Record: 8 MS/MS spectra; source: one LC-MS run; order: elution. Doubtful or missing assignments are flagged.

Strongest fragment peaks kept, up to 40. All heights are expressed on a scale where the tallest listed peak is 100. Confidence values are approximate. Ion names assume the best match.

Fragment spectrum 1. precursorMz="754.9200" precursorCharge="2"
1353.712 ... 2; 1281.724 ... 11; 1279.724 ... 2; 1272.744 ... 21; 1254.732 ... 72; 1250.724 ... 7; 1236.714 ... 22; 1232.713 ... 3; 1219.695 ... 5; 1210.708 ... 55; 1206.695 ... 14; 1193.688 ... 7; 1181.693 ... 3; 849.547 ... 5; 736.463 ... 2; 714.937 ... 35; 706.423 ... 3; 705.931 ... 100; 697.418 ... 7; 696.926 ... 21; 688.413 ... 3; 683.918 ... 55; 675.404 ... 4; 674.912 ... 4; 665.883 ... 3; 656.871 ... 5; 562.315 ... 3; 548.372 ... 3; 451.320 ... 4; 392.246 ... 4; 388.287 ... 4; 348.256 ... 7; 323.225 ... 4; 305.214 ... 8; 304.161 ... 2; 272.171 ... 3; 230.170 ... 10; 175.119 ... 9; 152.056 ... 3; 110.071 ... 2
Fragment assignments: 175.119 y1, 304.161 y2, 736.463 y3, 849.547 y4, 392.246 b1, 562.315 b3-H3PO4, 675.404 b4-H3PO4, 705.931 precursor-H3PO4^2, 305.214 whole tag
ID: [+304.2071]-STS[+79.9663]LK[+304.2071]ER
Match probability: 55%
Other possibilities: [+304.2071]-ST[+79.9663]SLK[+304.2071]ER 40%; [+304.2071]-S[+79.9663]TSLK[+304.2071]ER 5%
Localization is not certain.
Taxon: Mus musculus

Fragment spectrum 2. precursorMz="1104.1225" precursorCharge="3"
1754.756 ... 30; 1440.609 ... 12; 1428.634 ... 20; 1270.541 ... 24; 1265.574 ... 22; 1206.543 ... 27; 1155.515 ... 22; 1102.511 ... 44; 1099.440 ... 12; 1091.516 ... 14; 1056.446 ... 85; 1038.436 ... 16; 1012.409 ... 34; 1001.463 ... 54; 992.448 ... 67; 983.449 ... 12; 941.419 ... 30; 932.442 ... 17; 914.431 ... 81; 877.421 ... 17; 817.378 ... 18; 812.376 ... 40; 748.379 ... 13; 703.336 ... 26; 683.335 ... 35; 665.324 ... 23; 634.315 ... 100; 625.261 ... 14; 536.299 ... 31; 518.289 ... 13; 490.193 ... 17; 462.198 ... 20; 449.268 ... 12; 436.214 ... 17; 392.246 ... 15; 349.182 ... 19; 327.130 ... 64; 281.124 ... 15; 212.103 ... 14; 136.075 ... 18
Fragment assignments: 349.182 y3, 436.214 y4, 634.315 y6, 1012.409 y9, 1099.440 y10, 392.246 b1, 449.268 b2, 536.299 b3, 683.335 b4, 812.376 b5, 941.419 b6, 1056.446 b7, 1155.515 b8, 1270.541 b9, 703.336 y7-H3PO4, 817.378 y8-H3PO4, 914.431 y9-H3PO4, 1001.463 y10-H3PO4, 1102.511 y11-H3PO4, 1265.574 y12-H3PO4, 1428.634 y13-H3PO4, 1754.756 y17-H3PO4, 518.289 b3-H2O, 665.324 b4-H2O, 748.379 b5-CH4SO, 877.421 b6-CH4SO, 992.448 b7-CH4SO, 1038.436 b7-H2O, 1091.516 b8-CH4SO, 1206.543 b9-CH4SO, 1440.609 b11-H2O, 212.103 internal-PN, 327.130 internal-PGGD, 490.193 internal-PGGDY, 136.075 imm Y
ID: [+304.2071]-SGSM[+15.9949]EEDVDTSPGGDYYTSPNS[+79.9663]PTSSSR
Match probability: 99%
Calculated mass: 3309.3465 Da | Taxon: Mus musculus

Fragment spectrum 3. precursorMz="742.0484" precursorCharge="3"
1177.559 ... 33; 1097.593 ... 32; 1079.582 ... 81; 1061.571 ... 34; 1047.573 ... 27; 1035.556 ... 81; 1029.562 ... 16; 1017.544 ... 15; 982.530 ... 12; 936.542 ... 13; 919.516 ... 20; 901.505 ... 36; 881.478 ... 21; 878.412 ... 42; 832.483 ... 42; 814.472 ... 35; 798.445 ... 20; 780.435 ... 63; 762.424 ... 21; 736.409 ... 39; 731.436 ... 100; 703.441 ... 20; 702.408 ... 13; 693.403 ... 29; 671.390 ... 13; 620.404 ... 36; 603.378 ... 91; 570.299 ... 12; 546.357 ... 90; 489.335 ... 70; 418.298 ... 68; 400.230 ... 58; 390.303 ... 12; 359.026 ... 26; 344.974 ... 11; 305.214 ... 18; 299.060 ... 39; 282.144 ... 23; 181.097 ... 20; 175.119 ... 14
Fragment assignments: 175.119 y1, 400.230 y3, 878.412 y7, 1177.559 y10, 418.298 b1, 489.335 b2, 546.357 b3, 603.378 b4, 731.436 b5, 832.483 b6, 919.516 b7, 1047.573 b8, 570.299 y5-H3PO4, 780.435 y7-H3PO4, 881.478 y8-H3PO4, 982.530 y9-H3PO4, 1079.582 y10-H3PO4, 814.472 b6-H2O, 901.505 b7-H2O, 1029.562 b8-H2O, 390.303 a1, 703.441 a5, 305.214 whole tag
ID: [+304.2071]-LAGGQTSQPTTPLTS[+79.9663]PQR
Match probability: 90%
Other possibilities: [+304.2071]-LAGGQTSQPTTPLT[+79.9663]SPQR 10%
Localization is not certain.
Calculated mass: 2223.1221 Da

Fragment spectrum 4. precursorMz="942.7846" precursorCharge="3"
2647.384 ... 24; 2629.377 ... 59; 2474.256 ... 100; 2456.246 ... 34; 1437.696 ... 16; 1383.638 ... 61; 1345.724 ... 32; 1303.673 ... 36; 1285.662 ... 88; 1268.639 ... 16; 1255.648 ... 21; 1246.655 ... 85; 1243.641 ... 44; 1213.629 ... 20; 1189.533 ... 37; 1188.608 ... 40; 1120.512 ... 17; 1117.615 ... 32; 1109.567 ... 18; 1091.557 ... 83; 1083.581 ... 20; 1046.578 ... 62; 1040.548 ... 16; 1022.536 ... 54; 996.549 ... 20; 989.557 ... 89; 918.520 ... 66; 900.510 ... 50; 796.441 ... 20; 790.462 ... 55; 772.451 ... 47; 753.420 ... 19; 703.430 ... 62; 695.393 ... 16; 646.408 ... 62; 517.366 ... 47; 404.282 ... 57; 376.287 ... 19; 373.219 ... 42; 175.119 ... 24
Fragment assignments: 175.119 y1, 373.219 y3, 1120.512 y9, 404.282 b1, 517.366 b2, 646.408 b3, 703.430 b4, 790.462 b5, 918.520 b6, 989.557 b7, 1046.578 b8, 1117.615 b9, 1246.655 b10, 1345.724 b11, 695.393 y6-H3PO4, 796.441 y7-H3PO4, 1022.536 y9-H3PO4, 1189.533 y10-H3PO4, 1383.638 y12-H3PO4, 772.451 b5-H2O, 900.510 b6-H2O, 376.287 a1
ID: [+304.2071]-VLEGSQAGAEVPPS[+79.9663]PETPRS[+79.9663]PTR
Match probability: 95%
Calculated mass: 2825.3323 Da | Taxon: Mus musculus

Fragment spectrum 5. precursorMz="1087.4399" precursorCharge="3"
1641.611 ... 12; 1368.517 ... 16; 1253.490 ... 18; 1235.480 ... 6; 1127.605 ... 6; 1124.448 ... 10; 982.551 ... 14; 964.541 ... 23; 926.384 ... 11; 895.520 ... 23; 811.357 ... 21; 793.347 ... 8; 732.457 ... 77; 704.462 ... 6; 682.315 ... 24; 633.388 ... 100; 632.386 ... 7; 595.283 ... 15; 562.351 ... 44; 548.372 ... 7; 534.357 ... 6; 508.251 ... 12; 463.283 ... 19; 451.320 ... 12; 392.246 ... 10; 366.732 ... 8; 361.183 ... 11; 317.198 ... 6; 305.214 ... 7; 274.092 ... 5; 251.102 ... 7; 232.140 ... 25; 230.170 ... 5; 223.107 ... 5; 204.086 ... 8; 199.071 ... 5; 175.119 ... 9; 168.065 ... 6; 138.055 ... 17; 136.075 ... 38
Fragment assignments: 175.119 y1, 232.140 y2, 361.183 y3, 508.251 y4, 595.283 y5, 682.315 y6, 811.357 y7, 926.384 y8, 392.246 b1, 463.283 b2, 562.351 b3, 633.388 b4, 732.457 b5, 895.520 b6, 982.551 b7, 793.347 y7-H2O, 1124.448 y10-H3PO4, 1253.490 y11-H3PO4, 1368.517 y12-H3PO4, 1641.611 y15-H3PO4, 964.541 b7-H2O, 1127.605 b8-H2O, 534.357 a3, 704.462 a5, 223.107 internal-YS-CO, 251.102 internal-YS, 136.075 imm Y, 305.214 whole tag
ID: [+304.2071]-SAVAVYSYSC[+57.0215]EGSEDES[+79.9663]EDESSFEGR
Match probability: 99%
Calculated mass: 3259.2985 Da | Taxon: Mus musculus

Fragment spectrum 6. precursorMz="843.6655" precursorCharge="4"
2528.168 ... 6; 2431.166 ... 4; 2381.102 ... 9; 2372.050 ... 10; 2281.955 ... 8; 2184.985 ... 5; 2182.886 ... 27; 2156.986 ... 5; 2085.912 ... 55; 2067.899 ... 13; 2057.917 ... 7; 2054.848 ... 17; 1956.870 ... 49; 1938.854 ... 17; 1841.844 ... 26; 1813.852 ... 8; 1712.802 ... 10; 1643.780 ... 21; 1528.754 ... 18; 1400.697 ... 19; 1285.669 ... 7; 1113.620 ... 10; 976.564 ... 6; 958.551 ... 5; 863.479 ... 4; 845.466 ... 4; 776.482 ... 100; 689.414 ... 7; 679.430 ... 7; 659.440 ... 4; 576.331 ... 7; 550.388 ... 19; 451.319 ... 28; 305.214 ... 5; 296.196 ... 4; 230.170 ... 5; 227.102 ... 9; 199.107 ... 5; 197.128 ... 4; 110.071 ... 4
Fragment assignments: 451.319 y1, 550.388 y2, 679.430 y3, 776.482 y4, 576.331 b3, 689.414 b4, 863.479 b6, 976.564 b7, 1113.620 b8, 1285.669 b10, 1400.697 b11, 1528.754 b12, 1643.780 b13, 2054.848 b16, 845.466 b6-H2O, 958.551 b7-H2O, 1712.802 b14-H3PO4, 1841.844 b15-H3PO4, 1956.870 b16-H3PO4, 2085.912 b17-H3PO4, 2184.985 b18-H3PO4, 197.128 internal-VP, 199.107 internal-PE-CO, 227.102 internal-PE, 110.071 imm H, 305.214 whole tag
ID: [+304.2071]-AEALSSLHGDDQDS[+79.9663]EDEVLTVPEVK[+304.2071]
Match probability: 98%
Calculated mass: 3370.6314 Da | Taxon: Mus musculus

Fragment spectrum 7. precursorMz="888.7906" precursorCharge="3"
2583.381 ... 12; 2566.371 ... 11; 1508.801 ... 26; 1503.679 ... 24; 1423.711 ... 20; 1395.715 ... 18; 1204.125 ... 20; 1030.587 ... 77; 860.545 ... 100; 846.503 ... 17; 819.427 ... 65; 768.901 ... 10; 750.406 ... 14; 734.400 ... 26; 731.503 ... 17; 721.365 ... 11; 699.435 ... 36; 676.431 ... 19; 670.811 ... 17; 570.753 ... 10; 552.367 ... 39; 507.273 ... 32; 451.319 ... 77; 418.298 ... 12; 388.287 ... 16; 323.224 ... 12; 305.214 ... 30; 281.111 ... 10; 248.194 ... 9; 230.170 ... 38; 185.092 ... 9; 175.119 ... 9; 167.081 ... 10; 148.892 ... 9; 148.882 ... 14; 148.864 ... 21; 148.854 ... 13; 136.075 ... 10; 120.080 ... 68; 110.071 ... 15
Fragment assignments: 451.319 y1, 552.367 y2, 699.435 y3, 846.503 y4, 1030.587 y6, 507.273 b2, 750.406 b4, 819.427 b5-H3PO4, 570.753 b8-H2O^2, 670.811 b10-H2O^2, 1423.711 b11-H3PO4, 1503.679 b11-H2O, 768.901 b12-H3PO4^2, 167.081 internal-PS-H2O, 185.092 internal-PS, 120.080 imm F, 136.075 imm Y, 305.214 whole tag
ID: [+304.2071]-SDSRS[+79.9663]PGSISYLPSFFTK[+304.2071]
Match probability: 80%
Other possibilities: [+304.2071]-SDSRSPGS[+79.9663]ISYLPSFFTK[+304.2071] 10%; [+304.2071]-SDSRSPGSIS[+79.9663]YLPSFFTK[+304.2071] 5%
Localization is not certain.
Taxon: Mus musculus

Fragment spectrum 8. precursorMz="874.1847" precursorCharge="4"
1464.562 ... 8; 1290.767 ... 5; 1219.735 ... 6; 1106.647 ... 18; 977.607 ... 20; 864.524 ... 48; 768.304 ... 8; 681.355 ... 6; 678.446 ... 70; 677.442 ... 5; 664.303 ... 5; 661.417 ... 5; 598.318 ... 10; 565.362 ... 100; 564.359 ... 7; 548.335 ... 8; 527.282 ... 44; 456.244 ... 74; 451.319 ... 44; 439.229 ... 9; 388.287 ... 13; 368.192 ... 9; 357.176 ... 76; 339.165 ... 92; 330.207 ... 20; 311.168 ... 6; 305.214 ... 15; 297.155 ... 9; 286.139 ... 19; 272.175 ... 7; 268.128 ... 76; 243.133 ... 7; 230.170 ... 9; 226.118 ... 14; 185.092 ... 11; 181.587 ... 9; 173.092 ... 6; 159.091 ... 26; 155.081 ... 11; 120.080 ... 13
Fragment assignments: 451.319 y1, 565.362 y2, 678.446 y3, 864.524 y4, 977.607 y5, 1106.647 y6, 1219.735 y7, 1290.767 y8, 185.092 b2, 286.139 b3, 357.176 b4, 456.244 b5, 527.282 b6, 598.318 b7, 548.335 y2-NH3, 661.417 y3-NH3, 268.128 b3-H2O, 339.165 b4-H2O, 155.081 internal-GP, 173.092 internal-AT, 226.118 internal-PAG, 243.133 internal-LE, 297.155 internal-PGAA, 368.192 internal-PGAAA, 439.229 internal-PGAAAA, 159.091 imm W, 305.214 whole tag
ID: [+42.0106]-AATAVAAGTGS[+79.9663]PAGTESAEGGPGAAAALELWLNK[+304.2071]
Match probability: 70%
Other possibilities: [+42.0106]-AATAVAAGT[+79.9663]GSPAGTESAEGGPGAAAALELWLNK[+304.2071] 10%; [+42.0106]-AATAVAAGTGSPAGTES[+79.9663]AEGGPGAAAALELWLNK[+304.2071] 5%
Localization is not certain.
Taxon: Mus musculus

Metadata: The sample was obtained from Mus musculus. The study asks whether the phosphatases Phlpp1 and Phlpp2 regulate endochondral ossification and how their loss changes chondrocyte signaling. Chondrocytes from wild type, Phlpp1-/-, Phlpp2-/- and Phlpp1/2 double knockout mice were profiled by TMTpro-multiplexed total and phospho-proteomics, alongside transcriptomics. Sample conditions: material: chondrocytes; extract: phosphopeptide enriched (Fe-NTA); fraction: 11. The peptides result from digestion with trypsin. Note that the instrument was Orbitrap Fusion Lumos.